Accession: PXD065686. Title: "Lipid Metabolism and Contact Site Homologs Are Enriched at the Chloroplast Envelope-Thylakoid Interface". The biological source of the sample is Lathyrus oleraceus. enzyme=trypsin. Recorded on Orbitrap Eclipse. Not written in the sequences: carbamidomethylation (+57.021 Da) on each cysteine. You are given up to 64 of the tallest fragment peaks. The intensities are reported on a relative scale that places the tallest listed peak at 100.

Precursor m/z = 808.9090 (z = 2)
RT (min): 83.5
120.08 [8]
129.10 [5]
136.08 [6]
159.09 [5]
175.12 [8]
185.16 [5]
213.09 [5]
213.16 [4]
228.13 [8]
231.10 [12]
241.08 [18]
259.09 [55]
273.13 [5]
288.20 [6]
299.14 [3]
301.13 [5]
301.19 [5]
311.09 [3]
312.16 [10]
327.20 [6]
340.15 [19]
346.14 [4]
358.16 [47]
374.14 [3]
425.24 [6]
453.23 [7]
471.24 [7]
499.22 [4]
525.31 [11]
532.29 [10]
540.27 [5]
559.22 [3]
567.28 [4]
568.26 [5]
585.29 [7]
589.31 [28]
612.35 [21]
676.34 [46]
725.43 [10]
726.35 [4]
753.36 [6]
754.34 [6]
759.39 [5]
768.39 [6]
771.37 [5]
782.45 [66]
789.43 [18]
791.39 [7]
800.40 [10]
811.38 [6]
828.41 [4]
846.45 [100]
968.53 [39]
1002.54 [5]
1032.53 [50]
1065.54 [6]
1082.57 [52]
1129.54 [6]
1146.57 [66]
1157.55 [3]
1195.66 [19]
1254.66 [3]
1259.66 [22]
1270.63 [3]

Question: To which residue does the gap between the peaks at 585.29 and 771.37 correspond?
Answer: Peak-to-peak difference 186.08; matches tryptophan (W), residue mass 186.08.

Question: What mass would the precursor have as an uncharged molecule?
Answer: 1615.803 Da, which is the difference m/z − 1.00728 multiplied by 2.

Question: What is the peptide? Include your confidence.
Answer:
1. EEVINWGLSGPM[Oxidation]LR	almost certain, 99%

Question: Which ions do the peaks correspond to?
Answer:
Imm-W	159.09
y1	175.12
VI-CO internal	185.16
VI internal	213.16
IN internal	228.13
a2	231.10
b2-H2O	241.08
b2	259.09
NW-CO internal	273.13
y2	288.20
NW internal	301.13
VIN internal	327.20
b3-H2O	340.15
b3	358.16
b4-H2O	453.23
b4	471.24
y5-CH4SO	525.31
y4	532.29
b5-H2O	567.28
b5-NH3	568.26
b5	585.29
y5	589.31
y6-CH4SO	612.35
y6	676.34
y7-CH4SO	725.43
b6-H2O	753.36
b6-NH3	754.34
b6	771.37
y8-CH4SO	782.45
y7	789.43
p-NH3^2+	800.40
y8	846.45
y9-CH4SO	968.53
y9	1032.53
y10-CH4SO	1082.57
y10-NH3	1129.54
y10	1146.57
y11-CH4SO	1195.66
y11	1259.66

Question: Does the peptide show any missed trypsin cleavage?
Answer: No, none.

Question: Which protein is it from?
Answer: NAD(P)H-quinone oxidoreductase subunit H, chloroplastic (ndhH, A0A0F6NFX6, Pisum sativum), residues 212 to 225; number of other genes with the same peptide: 1.